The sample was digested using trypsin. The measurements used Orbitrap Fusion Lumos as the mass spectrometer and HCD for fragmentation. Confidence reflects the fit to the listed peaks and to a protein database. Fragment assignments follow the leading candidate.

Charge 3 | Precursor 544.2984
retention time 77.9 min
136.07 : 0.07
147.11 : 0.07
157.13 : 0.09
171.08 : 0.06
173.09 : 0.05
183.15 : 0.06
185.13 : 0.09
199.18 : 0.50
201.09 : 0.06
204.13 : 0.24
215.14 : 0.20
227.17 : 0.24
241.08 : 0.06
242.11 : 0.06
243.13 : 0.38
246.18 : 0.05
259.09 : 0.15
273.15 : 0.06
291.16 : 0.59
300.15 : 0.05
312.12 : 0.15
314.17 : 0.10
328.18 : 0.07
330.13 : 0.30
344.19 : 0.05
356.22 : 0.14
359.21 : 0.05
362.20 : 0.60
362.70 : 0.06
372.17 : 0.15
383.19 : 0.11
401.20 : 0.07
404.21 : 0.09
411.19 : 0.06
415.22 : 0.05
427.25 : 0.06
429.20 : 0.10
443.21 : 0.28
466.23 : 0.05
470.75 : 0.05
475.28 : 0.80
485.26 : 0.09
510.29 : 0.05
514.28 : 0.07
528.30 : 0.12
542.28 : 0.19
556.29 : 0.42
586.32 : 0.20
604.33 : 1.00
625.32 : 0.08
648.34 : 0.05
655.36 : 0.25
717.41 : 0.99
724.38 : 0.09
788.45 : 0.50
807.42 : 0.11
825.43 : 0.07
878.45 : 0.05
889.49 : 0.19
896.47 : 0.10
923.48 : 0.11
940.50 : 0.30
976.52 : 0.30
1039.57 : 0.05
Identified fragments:
147.11 → y1
204.13 → y2
291.16 → y3
362.20 → y4
475.28 → y5
604.33 → y6
717.41 → y7
359.21 → y7 2+
788.45 → y8
889.49 → y9
976.52 → y10
227.17 → b2
356.22 → b3
485.26 → b4
556.29 → b5
655.36 → b6
273.15 → y3-H2O
344.19 → y4-H2O
173.09 → y4-NH3 2+
586.32 → y6-H2O
724.38 → b7-H2O
825.43 → b8-H2O
896.47 → b9-H2O
199.18 → a2
528.30 → a5
157.13 → int(AL-CO)
185.13 → int(AL)
201.09 → int(EA)
215.14 → int(LE-CO)
241.08 → int(EE-H2O)
243.13 → int(LE)
259.09 → int(EE)
300.15 → int(EAV)
312.12 → int(EEA-H2O)
314.17 → int(ALE)
330.13 → int(EEA)
372.17 → int(LEE)
401.20 → int(ELAS)
415.22 → int(TALE)
427.25 → int(ALEL)
429.20 → int(EEAV)
443.21 → int(LEEA)
Top candidate: ILEEAVSTALELASGK
Estimated confidence: secure
Calculated mass: 1629.8825 Da; Mass error: -5.6 ppm; Intensity explained: 84%; Bond coverage: 14 of 15; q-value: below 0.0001; Observed mass: 1629.873 Da; Stretches of unproven order: none